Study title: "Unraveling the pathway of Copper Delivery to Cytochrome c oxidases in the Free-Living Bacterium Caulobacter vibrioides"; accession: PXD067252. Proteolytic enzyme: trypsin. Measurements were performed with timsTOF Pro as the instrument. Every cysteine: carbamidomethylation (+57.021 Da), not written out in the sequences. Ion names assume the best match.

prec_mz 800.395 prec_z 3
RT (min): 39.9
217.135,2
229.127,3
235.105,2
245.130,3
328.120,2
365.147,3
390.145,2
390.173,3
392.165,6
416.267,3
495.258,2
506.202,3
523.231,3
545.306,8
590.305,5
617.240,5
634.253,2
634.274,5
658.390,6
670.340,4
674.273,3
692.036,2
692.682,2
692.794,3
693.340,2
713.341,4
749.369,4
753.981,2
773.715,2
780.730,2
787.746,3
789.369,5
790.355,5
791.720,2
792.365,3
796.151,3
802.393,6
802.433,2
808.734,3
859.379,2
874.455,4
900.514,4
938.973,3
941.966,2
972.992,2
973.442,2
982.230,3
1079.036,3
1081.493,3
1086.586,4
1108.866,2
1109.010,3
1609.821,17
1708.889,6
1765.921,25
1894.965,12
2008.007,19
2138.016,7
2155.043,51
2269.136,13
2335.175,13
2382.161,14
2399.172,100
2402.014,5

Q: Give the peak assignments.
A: y4 at 416.267; y5 at 545.306; y6 at 658.390; y8 at 900.514; y10 at 1086.586; y13++ at 713.341; y15 at 1609.821; y16 at 1708.889; y17 at 1765.921; y19 at 2008.007; y20 at 2155.043; b2 at 245.130; b3 at 392.165; b4 at 506.202; b5 at 634.274; b7 at 790.355; y2-NH3 at 229.127; y17-H2O++ at 874.455; y18-NH3++ at 938.973; y20-NH3 at 2138.016; b5-NH3 at 617.240; b6-NH3 at 674.273; a2 at 217.135; p at 2399.172; int M[Oxidation]NQ at 390.145

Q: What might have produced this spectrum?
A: MLM[Oxidation]NQGVIASHDGEEILEGLAR
Probability correct: 90%
Competing matches: M[Oxidation]LMNQGVIASHDGEEILEGLAR, probability 10%
The peaks do not settle the modification site.

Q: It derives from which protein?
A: Argininosuccinate lyase (argH, Q9A683), residues 41 to 62.